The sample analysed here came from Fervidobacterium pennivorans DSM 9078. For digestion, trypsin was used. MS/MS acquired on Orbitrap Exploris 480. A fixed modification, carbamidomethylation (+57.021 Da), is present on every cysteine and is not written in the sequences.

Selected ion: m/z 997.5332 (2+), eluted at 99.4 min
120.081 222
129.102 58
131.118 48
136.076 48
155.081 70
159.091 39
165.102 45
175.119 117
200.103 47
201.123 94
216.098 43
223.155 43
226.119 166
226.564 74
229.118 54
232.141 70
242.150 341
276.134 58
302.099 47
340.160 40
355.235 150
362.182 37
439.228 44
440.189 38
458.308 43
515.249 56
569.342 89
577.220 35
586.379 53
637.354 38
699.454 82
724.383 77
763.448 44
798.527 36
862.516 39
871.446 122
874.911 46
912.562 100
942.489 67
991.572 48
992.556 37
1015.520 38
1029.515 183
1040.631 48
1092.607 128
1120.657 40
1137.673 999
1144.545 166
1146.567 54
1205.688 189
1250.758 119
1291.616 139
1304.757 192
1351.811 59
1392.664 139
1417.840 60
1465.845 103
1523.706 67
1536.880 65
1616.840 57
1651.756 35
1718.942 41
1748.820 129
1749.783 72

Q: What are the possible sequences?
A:
  FQDDAIVLTEVYNLVVR (firm, 99%)

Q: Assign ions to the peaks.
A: 120.08 [F immonium]; 1304.76 [y11]; 1205.69 [y10]; 1092.61 [y9]; 175.12 [y1]; 1417.84 [y12]; 276.13 [b2]; 136.08 [Y immonium]; 763.45 [y6]; 1718.94 [y15]; 862.52 [y7]; 577.22 [b5]